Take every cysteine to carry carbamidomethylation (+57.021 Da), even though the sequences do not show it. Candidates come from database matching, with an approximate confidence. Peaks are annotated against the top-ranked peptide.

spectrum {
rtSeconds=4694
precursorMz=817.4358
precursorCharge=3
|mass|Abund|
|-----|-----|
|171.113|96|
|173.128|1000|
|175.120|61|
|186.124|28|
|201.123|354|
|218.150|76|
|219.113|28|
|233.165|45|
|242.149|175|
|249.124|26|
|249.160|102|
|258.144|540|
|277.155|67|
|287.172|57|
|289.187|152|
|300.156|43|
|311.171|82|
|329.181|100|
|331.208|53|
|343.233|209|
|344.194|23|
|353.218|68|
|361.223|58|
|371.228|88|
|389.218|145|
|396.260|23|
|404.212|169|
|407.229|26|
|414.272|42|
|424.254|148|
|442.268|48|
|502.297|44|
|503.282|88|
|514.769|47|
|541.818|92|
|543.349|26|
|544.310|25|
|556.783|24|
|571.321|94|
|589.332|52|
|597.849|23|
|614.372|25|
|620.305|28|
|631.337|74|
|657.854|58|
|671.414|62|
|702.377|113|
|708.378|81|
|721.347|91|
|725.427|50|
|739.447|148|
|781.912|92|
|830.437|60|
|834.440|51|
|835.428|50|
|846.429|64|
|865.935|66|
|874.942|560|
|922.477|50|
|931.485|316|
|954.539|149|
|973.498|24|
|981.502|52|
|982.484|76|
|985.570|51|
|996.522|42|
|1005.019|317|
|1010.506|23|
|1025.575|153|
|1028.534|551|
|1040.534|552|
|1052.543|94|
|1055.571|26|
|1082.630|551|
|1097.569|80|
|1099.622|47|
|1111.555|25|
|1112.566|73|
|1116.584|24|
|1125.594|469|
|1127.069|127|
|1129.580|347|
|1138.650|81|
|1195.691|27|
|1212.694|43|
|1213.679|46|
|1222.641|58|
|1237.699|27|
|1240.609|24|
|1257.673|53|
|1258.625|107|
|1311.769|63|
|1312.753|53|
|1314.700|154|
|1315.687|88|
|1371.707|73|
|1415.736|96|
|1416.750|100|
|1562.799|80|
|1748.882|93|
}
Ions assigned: internal-IG = 171.113, a(2) = 173.128, internal-GK = 186.124, b(2) = 201.123, y(2) = 218.150, internal-AF = 219.113, internal-GIA = 242.149, internal-FT = 249.124, b(3) = 258.144, internal-TGK = 287.172, y(3) = 289.187, internal-IGE = 300.156, a(4) = 343.233, b(4)-H2O = 353.218, b(4) = 371.228, internal-GIAF = 389.218, y(4) = 404.212, a(5) = 414.272, b(5)-H2O = 424.254, b(5) = 442.268, y(5) = 503.282, y(10) 2+ = 514.769, y(11)-NH3 2+ = 556.783, b(6)-H2O = 571.321, b(6) = 589.332, y(6) = 631.337, y(13) 2+ = 657.854, y(7) = 702.377, y(14) 2+ = 708.378, y(15) 2+ = 781.912, y(8) = 830.437, y(16) 2+ = 846.429, y(17)-H2O 2+ = 865.935, y(17) 2+ = 874.942, y(18)-H2O 2+ = 922.477, y(9) = 931.485, y(19) 2+ = 1005.019, y(10) = 1028.534, y(20) 2+ = 1040.534, y(11)-NH3 = 1112.566, y(22)-H2O 2+ = 1116.584, y(22) 2+ = 1125.594, y(11) = 1129.580, y(12) = 1257.673, y(13) = 1314.700, y(14) = 1415.736, y(14) isotope = 1416.750, y(15) = 1562.799, y(17) = 1748.882
Matches:
  SIGIAFIGEFTGKTPTQAQVDAAK | 99%
PTMs: none
Chemical formula: C110H176N28O35
Monoisotopic mass: 2449.2853 Da
Backbone bonds with an ion: 21 of 23
From protein: Peptidoglycan-recognition protein (100117452, A0A7M6UDC7)
Residues: 127-150

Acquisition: The origin of the sample is Nasonia vitripennis. Digestion was done with trypsin. Tandem mass spectra were obtained on Q Exactive HF.